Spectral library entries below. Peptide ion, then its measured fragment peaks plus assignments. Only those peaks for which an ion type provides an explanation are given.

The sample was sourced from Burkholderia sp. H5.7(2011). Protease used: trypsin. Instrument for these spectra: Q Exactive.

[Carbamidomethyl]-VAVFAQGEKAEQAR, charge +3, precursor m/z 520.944
    120.081 (I=169) Imm-F
    129.102 (I=999) a1
    143.118 (I=73) int(AV-CO)
    158.093 (I=14) y1-NH3
    171.113 (I=59) int(AV)
    175.119 (I=99) y1
    191.119 (I=38) int(FA-CO)
    200.105 (I=35) int(AQ)
    200.139 (I=335) a2
    219.114 (I=28) int(FA)
    219.150 (I=82) int(VF-CO)
    228.135 (I=190) b2
    240.135 (I=31) int(EK-H2O)
    246.158 (I=11) y2
    247.144 (I=82) int(VF)
    258.145 (I=54) int(EK)
    318.182 (I=81) int(AVF)
    327.204 (I=26) b3
    351.698 (I=11) y6²⁺
    374.215 (I=49) y3
    444.734 (I=32) y8²⁺
    500.243 (I=92) y9-NH3²⁺
    503.255 (I=60) y4
    508.760 (I=74) y9²⁺
    535.770 (I=11) y10-NH3²⁺
    544.278 (I=219) y10²⁺
    574.295 (I=107) y5
    609.305 (I=29) y11-NH3²⁺
    617.812 (I=284) y11²⁺
    658.842 (I=11) y12-NH3²⁺
    667.348 (I=240) y12²⁺
    702.392 (I=106) y6
    702.867 (I=125) y13²⁺
    831.432 (I=48) y7
    888.454 (I=233) y8
    999.487 (I=37) y9-NH3
    1016.513 (I=86) y9
    1070.524 (I=23) y10-NH3
    1087.547 (I=116) y10
    1234.628 (I=29) y11
How sure: probable

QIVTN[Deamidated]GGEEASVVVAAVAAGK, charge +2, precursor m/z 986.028
    147.113 (I=58) y1
    173.129 (I=48) int(VT-CO)
    200.103 (I=75) int(AAG)
    201.124 (I=97) int(VT)
    204.135 (I=200) y2
    214.155 (I=999) a2
    224.140 (I=248) b2-H2O
    225.124 (I=73) b2-NH3
    242.150 (I=940) b2
    275.172 (I=292) y3
    323.208 (I=288) b3-H2O
    324.190 (I=195) b3-NH3
    331.125 (I=53) int(TN[Deamidated]GG)
    341.219 (I=415) b3
    346.209 (I=545) y4
    359.119 (I=56) int(N[Deamidated]GGE)
    424.254 (I=115) b4-H2O
    425.240 (I=190) b4-NH3
    442.265 (I=130) b4
    445.277 (I=263) y5
    516.315 (I=309) y6
    539.283 (I=132) b5-H2O
    587.352 (I=443) y7
    596.304 (I=64) b6-H2O
    686.423 (I=351) y8
    785.491 (I=408) y9
    815.919 (I=274) y18²⁺
    865.452 (I=56) y19²⁺
    884.560 (I=178) y10
    971.595 (I=367) y11
    977.019 (I=504) prec-H2O²⁺
    1042.628 (I=348) y12
    1168.545 (I=90) b12-H2O
    1171.669 (I=294) y13
    1267.611 (I=75) b13-H2O
    1285.619 (I=61) b13
    1300.714 (I=96) y14
    1357.738 (I=199) y15
    1414.753 (I=229) y16
    1512.745 (I=45) y17-NH3
    1529.786 (I=400) y17
    1607.830 (I=50) b17-H2O
    1630.833 (I=500) y18
    1729.895 (I=204) y19
How sure: confident

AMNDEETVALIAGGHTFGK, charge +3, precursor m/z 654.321
    143.118 (I=88) int(VA-CO)
    147.113 (I=85) y1
    157.134 (I=86) int(AL-CO)
    171.113 (I=85) int(VA)
    173.129 (I=67) int(TV-CO)
    175.090 (I=826) a2
    185.129 (I=72) int(AL)
    186.087 (I=90) int(AGG)
    201.124 (I=66) int(TV)
    202.084 (I=39) int(ND-CO)
    203.085 (I=254) b2
    204.135 (I=113) y2
    230.078 (I=173) int(ND)
    242.151 (I=43) int(IAG)
    245.077 (I=61) int(DE)
    246.090 (I=51) int(MN)
    284.197 (I=49) int(VAL)
    317.128 (I=39) b3
    351.203 (I=92) y3
    353.157 (I=46) int(GGHT)
    359.120 (I=121) int(NDE)
    374.121 (I=42) int(DEE)
    387.698 (I=99) y8²⁺
    444.242 (I=60) y9²⁺
    452.250 (I=139) y4
    488.164 (I=80) int(NDEE)
    536.301 (I=44) y11²⁺
    589.310 (I=82) y5
    646.334 (I=90) y6
    685.345 (I=88) y7-H2O
    703.354 (I=614) y7
    756.383 (I=141) y8-H2O
    765.404 (I=42) y15²⁺
    774.392 (I=999) y8
    869.467 (I=59) y9-H2O
    873.338 (I=40) b8-NH3
    887.475 (I=576) y9
    943.385 (I=46) b9-H2O
    944.366 (I=42) b9-NH3
    961.392 (I=54) b9
    1000.561 (I=340) y10
    1053.580 (I=47) y11-H2O
    1071.597 (I=531) y11
    1170.669 (I=132) y12
    1271.710 (I=128) y13
    1400.761 (I=44) y14
How sure: confident